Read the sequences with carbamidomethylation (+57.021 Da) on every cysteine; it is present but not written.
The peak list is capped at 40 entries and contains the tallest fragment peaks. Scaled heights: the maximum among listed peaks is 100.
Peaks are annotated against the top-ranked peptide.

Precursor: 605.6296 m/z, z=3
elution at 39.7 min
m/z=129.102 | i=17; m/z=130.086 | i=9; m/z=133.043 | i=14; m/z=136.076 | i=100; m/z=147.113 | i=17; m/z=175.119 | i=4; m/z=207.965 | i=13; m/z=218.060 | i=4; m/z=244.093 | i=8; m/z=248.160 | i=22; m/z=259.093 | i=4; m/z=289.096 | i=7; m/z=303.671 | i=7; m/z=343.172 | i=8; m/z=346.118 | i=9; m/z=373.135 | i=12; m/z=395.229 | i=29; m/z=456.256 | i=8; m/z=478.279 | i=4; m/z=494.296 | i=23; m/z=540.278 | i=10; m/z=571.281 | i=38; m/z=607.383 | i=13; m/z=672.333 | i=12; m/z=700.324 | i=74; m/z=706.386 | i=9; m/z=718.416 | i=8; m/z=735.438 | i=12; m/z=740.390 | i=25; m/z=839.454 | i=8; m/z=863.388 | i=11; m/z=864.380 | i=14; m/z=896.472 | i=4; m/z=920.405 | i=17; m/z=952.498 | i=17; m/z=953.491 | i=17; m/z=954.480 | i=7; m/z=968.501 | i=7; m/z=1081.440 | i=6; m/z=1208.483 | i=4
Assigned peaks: 147.113 is y1, 248.160 is y2, 395.229 is y3, 494.296 is y4, 607.383 is y5, 735.438 is y6, 952.498 is y8, 343.172 is b3, 456.256 is b4, 571.281 is b5, 700.324 is b6, 863.388 is b7, 920.405 is b8, 129.102 is y1-H2O, 130.086 is y1-NH3, 718.416 is y6-NH3, 672.333 is a6, 218.060 is internal GC, 289.096 is internal CQ, 346.118 is internal GCQ, 133.043 is Imm-C(cam), 136.076 is Imm-Y
Likeliest peptide: RGELDEYGCQIVFTK
Estimated confidence: confident, 99%
Mods: only the fixed ones | Elemental formula: C79H123N21O26S | Monoisotopic mass: 1813.8669 Da | Precursor error: +0.0 ppm | Matched intensity: 74% | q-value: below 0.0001

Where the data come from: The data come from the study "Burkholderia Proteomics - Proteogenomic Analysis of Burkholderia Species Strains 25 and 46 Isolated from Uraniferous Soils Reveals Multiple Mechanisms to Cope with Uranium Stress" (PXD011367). Biological source: Burkholderia sp. H5.7(2011). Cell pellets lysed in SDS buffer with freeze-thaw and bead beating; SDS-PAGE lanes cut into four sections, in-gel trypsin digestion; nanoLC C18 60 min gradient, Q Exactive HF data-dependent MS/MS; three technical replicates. Sample conditions: strain: SRS-46; genome: SAMN08567954; material: cells; treatment: untreated (no uranium); dose: 0 µM uranium; time: 1 day; medium: 4 M medium with 0.04% yeast extract. Protease: trypsin.